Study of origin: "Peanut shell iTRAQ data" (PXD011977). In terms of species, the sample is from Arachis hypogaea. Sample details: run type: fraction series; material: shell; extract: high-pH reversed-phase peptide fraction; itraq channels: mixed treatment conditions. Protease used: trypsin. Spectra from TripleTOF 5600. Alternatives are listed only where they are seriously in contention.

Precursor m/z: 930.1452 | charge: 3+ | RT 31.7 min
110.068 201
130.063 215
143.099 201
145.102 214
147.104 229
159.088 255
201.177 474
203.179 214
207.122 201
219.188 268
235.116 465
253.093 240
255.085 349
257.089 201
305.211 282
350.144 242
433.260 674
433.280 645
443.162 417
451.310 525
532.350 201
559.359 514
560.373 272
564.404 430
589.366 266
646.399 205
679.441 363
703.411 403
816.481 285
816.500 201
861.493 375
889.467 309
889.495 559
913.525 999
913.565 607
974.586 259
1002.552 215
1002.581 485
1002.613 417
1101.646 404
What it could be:
1. [iTRAQ8plex]-QVGGGWLVQDSDDLTPHDIK[iTRAQ8plex], almost certain, 99%
Mods: an iTRAQ 8-plex tag on the N-terminus and an iTRAQ 8-plex tag on K20
Precursor mass error: -18.5 ppm
Matched intensity: 45%
Observed mass: 2787.414 Da
Fragment matches: 913.525: y_5, 433.280: b_1, 889.495: b_6, 451.310: y_1, 1002.581: b_7, 564.404: y_2, 1101.646: b_8, 703.411: b_5, 861.493: a_6, 679.441: y_3, 816.481: y_4, 589.366: b_3, 974.586: a_7, 646.399: b_4, 532.350: b_2